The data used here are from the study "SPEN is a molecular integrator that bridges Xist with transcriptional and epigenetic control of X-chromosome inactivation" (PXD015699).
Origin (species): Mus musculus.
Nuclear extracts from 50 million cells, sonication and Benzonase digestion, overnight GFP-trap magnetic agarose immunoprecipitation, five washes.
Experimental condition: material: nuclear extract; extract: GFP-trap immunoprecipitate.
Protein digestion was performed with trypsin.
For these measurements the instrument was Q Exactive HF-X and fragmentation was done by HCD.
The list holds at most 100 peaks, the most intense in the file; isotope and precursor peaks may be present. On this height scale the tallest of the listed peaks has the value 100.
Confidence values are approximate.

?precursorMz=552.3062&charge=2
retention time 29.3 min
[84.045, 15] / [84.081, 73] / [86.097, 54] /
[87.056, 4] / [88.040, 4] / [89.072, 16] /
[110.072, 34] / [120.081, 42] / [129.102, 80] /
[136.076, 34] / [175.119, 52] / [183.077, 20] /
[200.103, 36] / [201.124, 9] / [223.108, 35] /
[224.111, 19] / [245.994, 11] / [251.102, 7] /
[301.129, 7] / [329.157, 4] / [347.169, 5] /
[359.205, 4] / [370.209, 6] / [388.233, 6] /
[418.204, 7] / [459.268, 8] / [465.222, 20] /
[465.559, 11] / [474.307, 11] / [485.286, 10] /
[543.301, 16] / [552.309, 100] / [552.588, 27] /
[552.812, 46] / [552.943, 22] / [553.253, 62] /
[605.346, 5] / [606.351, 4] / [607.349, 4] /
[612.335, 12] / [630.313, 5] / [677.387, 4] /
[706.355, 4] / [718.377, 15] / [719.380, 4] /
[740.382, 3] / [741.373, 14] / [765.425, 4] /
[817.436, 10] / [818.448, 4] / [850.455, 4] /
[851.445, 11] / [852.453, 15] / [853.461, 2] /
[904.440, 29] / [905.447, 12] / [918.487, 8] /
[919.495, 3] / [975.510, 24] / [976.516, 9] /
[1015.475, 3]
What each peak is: y1 +R (175.119); y4 +VIS (474.307); y6 +ED (718.377); y7 +V (817.436); y8 +T (918.487); y9 +G (975.510); b6 (630.313); p-H2O²⁺ (543.301); p²⁺ (552.309); Imm-E-H2O (84.045); Imm-K-NH3 (84.081); Imm-L/I (86.097); Imm-D (88.040); p²⁺+i (552.812); y6+i (719.380); y8+i (919.495); y9+i (976.516)
Call: KGTVEDVISR
How sure: very high, 99%
Theoretical neutral mass: 1102.5982 Da; Explained intensity: 40%; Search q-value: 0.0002; Protein match: NF-kappa-B-repressing factor (Nkrf, Q8BY02); Location: 524-533; Observed mass: 1102.598 Da; Order taken from the database: E5-D6, V7-S9